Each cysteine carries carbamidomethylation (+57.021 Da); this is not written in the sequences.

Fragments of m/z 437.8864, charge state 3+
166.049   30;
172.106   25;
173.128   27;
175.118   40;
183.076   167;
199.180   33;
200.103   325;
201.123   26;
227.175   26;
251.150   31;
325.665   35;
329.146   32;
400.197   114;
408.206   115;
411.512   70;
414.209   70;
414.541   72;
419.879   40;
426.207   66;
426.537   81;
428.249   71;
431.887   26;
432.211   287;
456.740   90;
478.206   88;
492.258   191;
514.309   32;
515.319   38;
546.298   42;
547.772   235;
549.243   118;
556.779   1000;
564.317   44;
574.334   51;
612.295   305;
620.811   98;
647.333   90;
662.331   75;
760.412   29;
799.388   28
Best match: AQEALHLAGMDR
Estimated probability: 99%
Elemental formula: C54H90N18O18S; Monoisotopic mass: 1310.6401 Da; Precursor error: -2.1 ppm; Backbone bonds with an ion: 9 of 11; Residues the ladder does not order: G9-D11
Ions assigned:
166.049   30 unassigned;
172.106   25 a2;
173.128   27 unassigned;
175.118   40 y1;
183.076   167 b2-NH3;
199.180   33 unassigned;
200.103   325 b2;
201.123   26 unassigned;
227.175   26 unassigned;
251.150   31 LH internal;
325.665   35 b6^2;
329.146   32 b3;
400.197   114 y7^2;
408.206   115 unassigned;
411.512   70 unassigned;
414.209   70 y11^3;
414.541   72 y11^3 13C;
419.879   40 unassigned;
426.207   66 unassigned;
426.537   81 unassigned;
428.249   71 unassigned;
431.887   26 p-H2O^3;
432.211   287 p-NH3^3;
456.740   90 y8^2;
478.206   88 y4;
492.258   191 y9^2;
514.309   32 unassigned;
515.319   38 unassigned;
546.298   42 unassigned;
547.772   235 y10-H2O^2;
549.243   118 y5;
556.779   1000 y10^2;
564.317   44 unassigned;
574.334   51 unassigned;
612.295   305 y11-NH3^2;
620.811   98 y11^2;
647.333   90 unassigned;
662.331   75 y6;
760.412   29 unassigned;
799.388   28 y7

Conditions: Sample conditions: run type: standard. Fragmentation used: HCD. No biological sample was used; the peptides were synthesised.